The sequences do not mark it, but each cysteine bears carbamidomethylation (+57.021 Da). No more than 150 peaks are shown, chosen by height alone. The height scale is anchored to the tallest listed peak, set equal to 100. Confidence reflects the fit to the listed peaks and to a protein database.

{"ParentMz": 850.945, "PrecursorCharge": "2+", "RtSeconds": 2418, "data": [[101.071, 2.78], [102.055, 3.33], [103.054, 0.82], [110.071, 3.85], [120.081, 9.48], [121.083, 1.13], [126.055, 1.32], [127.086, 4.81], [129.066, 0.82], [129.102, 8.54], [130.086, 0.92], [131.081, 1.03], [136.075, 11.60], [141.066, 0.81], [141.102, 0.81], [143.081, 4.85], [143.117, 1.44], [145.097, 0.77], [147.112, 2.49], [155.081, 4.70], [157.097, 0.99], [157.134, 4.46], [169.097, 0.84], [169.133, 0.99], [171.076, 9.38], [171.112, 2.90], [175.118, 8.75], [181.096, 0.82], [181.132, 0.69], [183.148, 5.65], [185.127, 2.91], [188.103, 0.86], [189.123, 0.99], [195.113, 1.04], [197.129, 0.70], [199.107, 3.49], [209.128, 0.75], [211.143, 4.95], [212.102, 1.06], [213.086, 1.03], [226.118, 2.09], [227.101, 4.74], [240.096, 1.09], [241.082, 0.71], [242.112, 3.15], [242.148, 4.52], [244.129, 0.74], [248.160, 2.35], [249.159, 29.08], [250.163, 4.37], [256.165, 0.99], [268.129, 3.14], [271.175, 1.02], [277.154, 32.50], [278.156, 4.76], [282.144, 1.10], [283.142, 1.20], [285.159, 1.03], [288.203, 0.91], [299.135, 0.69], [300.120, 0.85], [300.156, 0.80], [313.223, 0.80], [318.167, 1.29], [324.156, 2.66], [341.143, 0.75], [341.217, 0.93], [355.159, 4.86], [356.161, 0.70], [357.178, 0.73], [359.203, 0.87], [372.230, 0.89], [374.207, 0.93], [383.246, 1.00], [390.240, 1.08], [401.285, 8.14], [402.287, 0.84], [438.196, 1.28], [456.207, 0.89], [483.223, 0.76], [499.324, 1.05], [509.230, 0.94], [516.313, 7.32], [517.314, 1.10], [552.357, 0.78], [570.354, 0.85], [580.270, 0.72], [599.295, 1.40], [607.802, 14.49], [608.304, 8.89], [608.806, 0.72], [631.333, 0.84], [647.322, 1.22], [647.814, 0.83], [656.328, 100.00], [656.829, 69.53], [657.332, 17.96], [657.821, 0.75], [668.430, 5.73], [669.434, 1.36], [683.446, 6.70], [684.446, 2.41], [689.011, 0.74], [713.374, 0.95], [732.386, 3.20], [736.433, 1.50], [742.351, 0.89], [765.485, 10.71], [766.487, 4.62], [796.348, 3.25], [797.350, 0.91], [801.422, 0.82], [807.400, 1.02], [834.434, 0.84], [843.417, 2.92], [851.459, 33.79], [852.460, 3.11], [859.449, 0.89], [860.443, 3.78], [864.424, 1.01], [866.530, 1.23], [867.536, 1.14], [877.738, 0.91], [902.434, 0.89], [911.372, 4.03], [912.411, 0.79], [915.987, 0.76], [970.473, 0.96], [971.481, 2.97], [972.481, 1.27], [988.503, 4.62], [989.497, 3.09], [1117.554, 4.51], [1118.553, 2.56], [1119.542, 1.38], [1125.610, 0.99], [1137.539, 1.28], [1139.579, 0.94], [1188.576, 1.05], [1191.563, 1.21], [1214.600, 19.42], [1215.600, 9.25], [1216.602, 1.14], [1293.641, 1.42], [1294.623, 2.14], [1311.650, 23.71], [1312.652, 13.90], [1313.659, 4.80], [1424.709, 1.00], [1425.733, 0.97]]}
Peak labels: 175.12 y1 | 288.20 y2 | 401.29 y3 | 516.31 y4 | 631.33 y5 | 732.39 y6 | 860.44 y7 | 988.50 y8 | 1117.55 y9 | 1214.60 y10 | 607.80 y10++ | 1311.65 y11 | 656.33 y11++ | 277.15 b2 | 390.24 b3 | 271.18 y2-NH3 | 843.42 y7-NH3 | 971.48 y8-NH3 | 599.30 y10-NH3++ | 1293.64 y11-H2O | 1294.62 y11-NH3 | 647.32 y11-H2O++ | 647.81 y11-NH3++ | 372.23 b3-H2O | 249.16 a2 | 183.15 LP-CO internal | 195.11 PP internal | 199.11 PE-CO internal | 211.14 LP internal | 227.10 PE internal | 324.16 PPE internal | 355.16 PEQ internal | 374.21 YLP internal | 580.27 PPEQQ internal | 101.07 imm(Q) | 102.06 imm(E) | 136.08 imm(Y) | 250.16 a2 13C | 278.16 b2 13C | 356.16 PEQ internal 13C | 402.29 y3 13C | 517.31 y4 13C | 608.30 y10++ 13C | 608.81 y10++ 13C2 | 656.83 y11++ 13C | 657.33 y11++ 13C2 | 972.48 y8-NH3 13C | 989.50 y8 13C | 1118.55 y9 13C | 1215.60 y10 13C | 1216.60 y10 13C2 | 1312.65 y11 13C | 1313.66 y11 13C2
Best match: LYLPPEQQTDDLLR
P(correct): 99%
Lower-ranked matches: none close
Modified residues: none
Calculated monoisotopic mass: 1699.8781 Da
Bonds covered: 12 of 13
Taxon: Homo sapiens
Order not fixed by the main ion series: L1-Y2

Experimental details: Derived from Homo sapiens. Recorded for this sample: run type: fraction series; strain: MHCC97H; material: cells; health: hepatocellular carcinoma; method: Q Exactive, data-dependent LC-MS/MS. Fragmentation = HCD.